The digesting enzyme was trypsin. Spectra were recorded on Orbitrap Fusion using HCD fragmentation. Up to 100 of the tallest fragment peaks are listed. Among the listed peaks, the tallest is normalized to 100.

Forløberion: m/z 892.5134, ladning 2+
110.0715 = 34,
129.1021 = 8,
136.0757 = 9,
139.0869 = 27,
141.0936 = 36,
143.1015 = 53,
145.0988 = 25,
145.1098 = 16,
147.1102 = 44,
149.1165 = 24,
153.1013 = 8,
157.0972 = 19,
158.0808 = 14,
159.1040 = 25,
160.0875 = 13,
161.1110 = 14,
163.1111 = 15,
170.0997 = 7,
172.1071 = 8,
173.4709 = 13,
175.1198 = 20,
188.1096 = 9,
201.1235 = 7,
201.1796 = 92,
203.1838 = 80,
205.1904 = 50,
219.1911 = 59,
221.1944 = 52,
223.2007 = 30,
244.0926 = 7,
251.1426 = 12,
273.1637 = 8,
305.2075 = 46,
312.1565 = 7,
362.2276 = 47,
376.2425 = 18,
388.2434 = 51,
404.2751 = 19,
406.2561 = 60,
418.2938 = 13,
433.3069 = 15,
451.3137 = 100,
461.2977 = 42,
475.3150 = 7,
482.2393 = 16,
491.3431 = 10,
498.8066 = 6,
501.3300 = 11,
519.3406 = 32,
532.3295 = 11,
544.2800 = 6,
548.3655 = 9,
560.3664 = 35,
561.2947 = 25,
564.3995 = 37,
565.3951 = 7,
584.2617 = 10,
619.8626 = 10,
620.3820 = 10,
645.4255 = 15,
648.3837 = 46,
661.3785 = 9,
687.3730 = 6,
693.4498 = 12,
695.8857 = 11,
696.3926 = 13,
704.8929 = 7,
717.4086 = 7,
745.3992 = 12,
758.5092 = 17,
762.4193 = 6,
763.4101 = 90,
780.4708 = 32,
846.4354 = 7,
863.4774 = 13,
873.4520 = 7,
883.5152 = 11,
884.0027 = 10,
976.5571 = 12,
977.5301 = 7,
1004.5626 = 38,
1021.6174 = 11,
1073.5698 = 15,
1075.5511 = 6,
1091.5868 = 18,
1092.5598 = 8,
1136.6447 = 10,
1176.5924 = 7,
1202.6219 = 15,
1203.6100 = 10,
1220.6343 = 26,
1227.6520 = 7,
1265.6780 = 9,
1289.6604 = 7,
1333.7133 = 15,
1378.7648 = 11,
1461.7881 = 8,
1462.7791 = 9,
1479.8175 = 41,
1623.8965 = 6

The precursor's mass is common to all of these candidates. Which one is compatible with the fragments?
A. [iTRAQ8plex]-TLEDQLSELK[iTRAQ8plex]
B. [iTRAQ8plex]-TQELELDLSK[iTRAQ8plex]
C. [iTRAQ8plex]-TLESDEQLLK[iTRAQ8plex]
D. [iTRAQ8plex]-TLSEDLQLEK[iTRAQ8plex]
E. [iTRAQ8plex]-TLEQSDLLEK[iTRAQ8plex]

Option A, [iTRAQ8plex]-TLEDQLSELK[iTRAQ8plex]. Series b and y, matched ions: 16 for A, 4 for B, 10 for C, 8 for D and 11 for E.

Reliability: 0.99
Matched peaks:
mz,ion
406.2561,b1
433.3069,y1-18
451.3137,y1
491.3431,a2
501.3300,b2-18
519.3406,b2
564.3995,y2
620.3820,a3
648.3837,b3
693.4498,y3
745.3992,b4-18
763.4101,b4
780.4708,y4
873.4520,b5-18
883.5152,precursor-18^2
884.0027,precursor-17^2
976.5571,a6
1004.5626,b6
1021.6174,y6
1073.5698,b7-18
1091.5868,b7
1136.6447,y7
1202.6219,b8-18
1203.6100,b8-17
1220.6343,b8
1265.6780,y8
1333.7133,b9
1378.7648,y9